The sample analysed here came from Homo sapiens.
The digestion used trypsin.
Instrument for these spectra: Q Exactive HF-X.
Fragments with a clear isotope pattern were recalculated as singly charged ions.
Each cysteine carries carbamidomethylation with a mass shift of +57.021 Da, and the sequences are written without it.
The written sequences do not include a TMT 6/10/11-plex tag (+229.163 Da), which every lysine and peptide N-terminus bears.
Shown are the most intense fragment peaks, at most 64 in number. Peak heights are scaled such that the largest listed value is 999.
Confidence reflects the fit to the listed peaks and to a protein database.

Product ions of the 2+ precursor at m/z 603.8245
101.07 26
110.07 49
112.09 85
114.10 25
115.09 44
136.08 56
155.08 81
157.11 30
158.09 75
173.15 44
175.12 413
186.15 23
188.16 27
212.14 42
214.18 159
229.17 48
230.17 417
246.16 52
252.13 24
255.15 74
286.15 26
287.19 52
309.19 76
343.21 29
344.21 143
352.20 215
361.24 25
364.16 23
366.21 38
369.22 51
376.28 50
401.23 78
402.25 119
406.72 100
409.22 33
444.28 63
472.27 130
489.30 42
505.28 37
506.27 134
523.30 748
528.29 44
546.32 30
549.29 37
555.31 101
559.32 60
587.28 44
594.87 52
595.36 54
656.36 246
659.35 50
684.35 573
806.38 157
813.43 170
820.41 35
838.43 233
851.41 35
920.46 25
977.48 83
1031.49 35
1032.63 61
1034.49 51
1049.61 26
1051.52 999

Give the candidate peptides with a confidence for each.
{"GGGPGEPGPPR": "99%"}

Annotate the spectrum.
Imm-R-17 = 112.09 | GP internal = 155.08 | y1-18 = 157.11 | y1-17 = 158.09 | y1 = 175.12 | whole tag = 230.17 | PGP internal = 252.13 | y2-17 = 255.15 | b1 = 287.19 | b2 = 344.21 | y3-17 = 352.20 | y3 = 369.22 | b3 = 401.23 | y4-17 = 409.22 | y5-17 = 506.27 | y5 = 523.30 | b5 = 555.31 | a6 = 656.36 | b6 = 684.35 | b8-18 = 820.41 | b8 = 838.43 | y10 = 920.46

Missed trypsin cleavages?
Missed sites: 0.

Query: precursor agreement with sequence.
The calculated m/z is 603.8251, so the error is -0.9 ppm.

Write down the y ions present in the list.
y1, y3, y5 and y10.

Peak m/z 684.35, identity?
At m/z 684.35 the ion is b6, which denotes the first 6 residues (GGGPGE), charge 1+.